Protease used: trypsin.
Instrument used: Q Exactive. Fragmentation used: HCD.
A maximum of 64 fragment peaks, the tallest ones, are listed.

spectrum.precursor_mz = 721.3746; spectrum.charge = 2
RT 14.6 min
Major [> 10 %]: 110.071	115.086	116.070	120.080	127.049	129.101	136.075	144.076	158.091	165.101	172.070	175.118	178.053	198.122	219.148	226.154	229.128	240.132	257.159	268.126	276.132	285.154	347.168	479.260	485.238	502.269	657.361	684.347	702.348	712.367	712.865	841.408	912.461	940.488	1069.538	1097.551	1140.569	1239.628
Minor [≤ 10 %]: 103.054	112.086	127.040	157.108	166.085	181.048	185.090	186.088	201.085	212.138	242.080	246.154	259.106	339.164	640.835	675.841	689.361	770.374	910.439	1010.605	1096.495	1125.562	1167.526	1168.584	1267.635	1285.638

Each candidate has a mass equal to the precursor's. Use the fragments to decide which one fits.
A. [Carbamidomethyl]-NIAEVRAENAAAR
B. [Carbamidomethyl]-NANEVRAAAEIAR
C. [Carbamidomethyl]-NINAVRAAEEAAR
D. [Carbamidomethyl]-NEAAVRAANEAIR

Option A: [Carbamidomethyl]-NIAEVRAENAAAR. b and y ions matched in the spectrum: 11 for A, 4 for B, 6 for C and 3 for D.

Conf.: probable
Interpreted peaks: R-NH3 immonium 112.086; a1 144.076; y1-H2O 157.108; y1-NH3 158.091; b1 172.070; y1 175.118; int NA 186.088; int AE 201.085; y2-NH3 229.128; y2 246.154; a2 257.159; b2-NH3 268.126; b2 285.154; b3-NH3 339.164; y9²⁺ 479.260; b4 485.238; y5 502.269; y7 702.348; precursor-H2O²⁺ 712.367; precursor-NH3²⁺ 712.865; b8 940.488; y10-NH3 1069.538; b10 1125.562; y11-NH3 1140.569; a12 1239.628; b12 1267.635